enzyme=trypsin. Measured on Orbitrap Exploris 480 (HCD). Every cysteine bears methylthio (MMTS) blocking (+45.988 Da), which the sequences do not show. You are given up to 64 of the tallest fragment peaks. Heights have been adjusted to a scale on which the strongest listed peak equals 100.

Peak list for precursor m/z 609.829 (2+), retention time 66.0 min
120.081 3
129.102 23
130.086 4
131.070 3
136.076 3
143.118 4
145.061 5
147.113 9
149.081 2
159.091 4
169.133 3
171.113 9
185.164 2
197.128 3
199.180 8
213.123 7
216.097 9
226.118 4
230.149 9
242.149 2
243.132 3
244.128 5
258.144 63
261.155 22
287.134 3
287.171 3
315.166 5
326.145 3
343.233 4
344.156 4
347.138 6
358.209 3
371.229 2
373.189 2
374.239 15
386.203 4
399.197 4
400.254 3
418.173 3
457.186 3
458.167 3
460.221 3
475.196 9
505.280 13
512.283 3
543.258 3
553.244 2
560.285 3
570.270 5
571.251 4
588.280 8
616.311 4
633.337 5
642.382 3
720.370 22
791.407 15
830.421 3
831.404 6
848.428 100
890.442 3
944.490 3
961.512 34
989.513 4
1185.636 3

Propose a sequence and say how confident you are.
SGIIGASQMLNK (99%)

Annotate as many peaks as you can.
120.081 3 unknown
129.102 23 y1-H2O
130.086 4 y1-NH3
131.070 3 unknown
136.076 3 unknown
143.118 4 internal GI-CO
145.061 5 b2
147.113 9 y1
149.081 2 unknown
159.091 4 unknown
169.133 3 unknown
171.113 9 internal GI
185.164 2 unknown
197.128 3 unknown
199.180 8 unknown
213.123 7 unknown
216.097 9 internal SQ
226.118 4 unknown
230.149 9 a3
242.149 2 internal IGA
243.132 3 unknown
244.128 5 y2-NH3
258.144 63 b3
261.155 22 y2
287.134 3 internal ASQ
287.171 3 unknown
315.166 5 unknown
326.145 3 unknown
343.233 4 a4
344.156 4 internal GASQ
347.138 6 internal SQM
358.209 3 unknown
371.229 2 b4
373.189 2 internal QML
374.239 15 y3
386.203 4 unknown
399.197 4 unknown
400.254 3 unknown
418.173 3 internal ASQM
457.186 3 unknown
458.167 3 unknown
460.221 3 internal SQML
475.196 9 unknown
505.280 13 y4
512.283 3 unknown
543.258 3 unknown
553.244 2 unknown
560.285 3 unknown
570.270 5 unknown
571.251 4 unknown
588.280 8 unknown
616.311 4 y5-NH3
633.337 5 y5
642.382 3 unknown
720.370 22 y6
791.407 15 y7
830.421 3 y8-H2O
831.404 6 y8-NH3
848.428 100 y8
890.442 3 unknown
944.490 3 y9-NH3
961.512 34 y9
989.513 4 unknown
1185.636 3 unknown

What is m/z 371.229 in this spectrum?
Ion: b4. m/z: 371.229. Corresponds to the first 4 residues (SGII), charge 1+.

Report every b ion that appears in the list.
b2, b3 and b4.

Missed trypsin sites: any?
None were missed.